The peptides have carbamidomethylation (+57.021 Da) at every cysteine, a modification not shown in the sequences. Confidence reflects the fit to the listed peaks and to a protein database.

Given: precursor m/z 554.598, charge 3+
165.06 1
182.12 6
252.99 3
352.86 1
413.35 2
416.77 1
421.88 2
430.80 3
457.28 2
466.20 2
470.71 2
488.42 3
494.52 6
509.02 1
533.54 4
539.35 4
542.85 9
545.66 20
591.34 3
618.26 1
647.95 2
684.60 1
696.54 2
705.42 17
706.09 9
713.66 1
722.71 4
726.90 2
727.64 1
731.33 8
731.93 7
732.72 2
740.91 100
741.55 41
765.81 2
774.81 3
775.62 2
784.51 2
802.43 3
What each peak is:
182.12	y1 +Y
252.99	y2 +A
802.43	y7
774.81	y13(2+)
430.80	b7(2+)
591.34	b10(2+) +AIH
647.95	b11(2+) +L
705.42	b12(2+) +D
740.91	b13(2+) +A
731.33	y6 or y12(2+)
Candidate: LSCHFSQAIHLDAY, probability 99%
PTMs: only the fixed ones
Chemical formula: C74H108N20O22S
Share of listed intensity explained: 52%
Bonds covered: 6 of 13
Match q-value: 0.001
Termini: one end was not made by the enzyme
Stretches of unproven order: S2-Q7, A8-H10

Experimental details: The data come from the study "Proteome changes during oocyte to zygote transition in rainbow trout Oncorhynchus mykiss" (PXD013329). Sample from Oncorhynchus mykiss. Experimental condition: material: egg; extract: 1% SDS lysate, in-gel trypsin digest. The digestion used trypsin. Spectra were recorded on LTQ Orbitrap Elite using CID fragmentation. Fragments were measured at unit resolution, so match them within 0.5 m/z.